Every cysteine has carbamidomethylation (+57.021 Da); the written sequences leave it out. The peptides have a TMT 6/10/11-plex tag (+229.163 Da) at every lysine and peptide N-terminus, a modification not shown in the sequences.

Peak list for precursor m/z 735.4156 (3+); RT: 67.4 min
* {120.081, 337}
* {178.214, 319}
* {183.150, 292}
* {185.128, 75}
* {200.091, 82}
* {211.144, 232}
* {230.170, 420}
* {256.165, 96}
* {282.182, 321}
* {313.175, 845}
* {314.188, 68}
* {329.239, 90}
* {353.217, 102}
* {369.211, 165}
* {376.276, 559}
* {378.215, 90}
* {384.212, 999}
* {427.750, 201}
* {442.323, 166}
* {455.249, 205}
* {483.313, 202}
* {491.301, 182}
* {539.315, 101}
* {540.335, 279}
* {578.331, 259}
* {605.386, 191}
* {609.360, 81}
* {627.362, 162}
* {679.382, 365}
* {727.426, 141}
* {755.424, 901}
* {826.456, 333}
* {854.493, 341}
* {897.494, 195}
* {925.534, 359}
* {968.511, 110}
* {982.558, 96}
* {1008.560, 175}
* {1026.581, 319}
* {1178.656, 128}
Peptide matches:
#1 GPVGSQVATPLAAFTSDK - 0.99
Formula: C93[13C]8H164N22[15N]2O30; Calculated mass: 2203.2254 Da; Intensity explained: 67%; Bonds covered: 14 of 17; Source protein: Nascent polypeptide-associated complex subunit alpha, muscle-specific form (Naca, P70670); Position in protein: 1872-1889; Observed mass: 2203.225 Da; Residues whose order the peaks leave open: G1-V3, P10-L11
Assigned peaks:
mz,ion
755.424,b6
376.276,y1
230.170,whole tag
679.382,y4
925.534,b8
854.493,b7
120.081,imm F
826.456,y5
282.182,internal PLA
1026.581,b9
183.150,internal PL-CO
540.335,b4
578.331,y3
211.144,internal PL
483.313,b3
897.494,y6
491.301,y2
1008.560,b9-H2O
369.211,internal VATP
627.362,b5
727.426,a6
1178.656,y9
968.511,y7
353.217,internal PLAA
256.165,internal LAA
609.360,b5-H2O
185.128,internal LA

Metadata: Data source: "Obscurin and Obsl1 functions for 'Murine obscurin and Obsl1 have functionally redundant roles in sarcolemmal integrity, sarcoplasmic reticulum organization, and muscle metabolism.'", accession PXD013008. Organism(s): Mus musculus. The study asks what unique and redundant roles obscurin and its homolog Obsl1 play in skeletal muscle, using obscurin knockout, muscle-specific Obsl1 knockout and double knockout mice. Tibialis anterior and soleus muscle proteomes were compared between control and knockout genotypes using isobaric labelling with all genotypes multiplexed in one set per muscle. Sample details: run type: fraction series; material: tibialis anterior muscle. Proteolysis: trypsin. The instrument in this experiment was LTQ Orbitrap Elite; ions were fragmented by HCD.